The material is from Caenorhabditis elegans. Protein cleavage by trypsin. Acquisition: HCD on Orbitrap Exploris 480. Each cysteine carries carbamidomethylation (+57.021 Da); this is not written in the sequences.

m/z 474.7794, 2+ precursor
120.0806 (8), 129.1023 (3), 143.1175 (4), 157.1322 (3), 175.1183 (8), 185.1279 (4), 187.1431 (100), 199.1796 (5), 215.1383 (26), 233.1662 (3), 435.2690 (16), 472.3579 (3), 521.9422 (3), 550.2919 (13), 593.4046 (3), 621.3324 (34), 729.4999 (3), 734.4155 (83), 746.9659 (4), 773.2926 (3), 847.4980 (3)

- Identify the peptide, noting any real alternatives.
  TLLADFIR (firm, 99%)

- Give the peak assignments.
  175.1183 y1
435.2690 y3
550.2919 y4
621.3324 y5
734.4155 y6
847.4980 y7
215.1383 b2
187.1431 a2
157.1322 internal LA-CO
185.1279 internal LA
120.0806 imm(F)

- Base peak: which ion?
  The signal at m/z 187.1431 is annotated a2: the first 2 residues (TL), charge 1+, minus CO.

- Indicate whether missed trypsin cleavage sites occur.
  No missed cleavages.

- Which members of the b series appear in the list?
  b2.

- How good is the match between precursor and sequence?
  Calculated m/z 474.7793 implies an error of +0.2 ppm.